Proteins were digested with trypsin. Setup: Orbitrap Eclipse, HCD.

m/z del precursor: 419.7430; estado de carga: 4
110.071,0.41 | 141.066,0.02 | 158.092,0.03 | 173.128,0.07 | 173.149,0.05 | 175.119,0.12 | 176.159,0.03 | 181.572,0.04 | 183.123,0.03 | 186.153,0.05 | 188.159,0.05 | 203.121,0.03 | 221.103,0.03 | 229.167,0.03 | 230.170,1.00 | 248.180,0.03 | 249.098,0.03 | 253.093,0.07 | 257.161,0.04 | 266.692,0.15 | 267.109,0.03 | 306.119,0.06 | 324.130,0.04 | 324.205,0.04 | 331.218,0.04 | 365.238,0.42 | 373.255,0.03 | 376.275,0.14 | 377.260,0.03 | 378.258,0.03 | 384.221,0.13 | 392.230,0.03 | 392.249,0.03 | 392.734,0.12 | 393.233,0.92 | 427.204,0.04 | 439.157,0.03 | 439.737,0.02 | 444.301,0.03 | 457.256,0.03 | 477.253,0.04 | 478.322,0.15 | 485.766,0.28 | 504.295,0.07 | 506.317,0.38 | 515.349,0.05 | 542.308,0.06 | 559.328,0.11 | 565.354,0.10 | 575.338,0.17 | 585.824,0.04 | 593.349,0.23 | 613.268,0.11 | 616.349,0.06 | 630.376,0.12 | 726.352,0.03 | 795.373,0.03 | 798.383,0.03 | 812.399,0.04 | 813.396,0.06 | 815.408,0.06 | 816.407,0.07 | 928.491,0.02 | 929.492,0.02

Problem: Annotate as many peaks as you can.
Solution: 376.275 -> y1 +K[+229.1629], 266.692 -> y2²⁺ +R, 324.205 -> y3²⁺ +D, 392.734 -> y4²⁺ +H, 457.256 -> y5²⁺ +E, 485.766 -> y6²⁺ +G, 542.308 -> y7²⁺ +L, 585.824 -> y8²⁺ +S, 393.233 -> b1 +[+229.1629]-Y, 506.317 -> b2 +L, 593.349 -> b3 +S, 515.349 -> y2-NH3, 630.376 -> y3-NH3, 384.221 -> y4-NH3²⁺, 477.253 -> y6-NH3²⁺, 575.338 -> b3-H2O, 365.238 -> a1, 478.322 -> a2, 565.354 -> a3, 249.098 -> internal EH-H2O, 253.093 -> internal HD, 267.109 -> internal EH, 306.119 -> internal GEH-H2O, 324.130 -> internal GEH, 439.157 -> internal GEHD, 110.071 -> imm H, 230.170 -> cleaved tag

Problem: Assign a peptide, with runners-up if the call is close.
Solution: [+229.1629]-YLSLGEHDRK[+229.1629] (firm)
Likely interfering peptide: [+229.1629]-TLDGHMVVR/3 at m/z 419.57, with 175.119 -> y1, 373.255 -> y3, 444.301 -> b2, 504.295 -> y4, 559.328 -> b3, 616.349 -> b4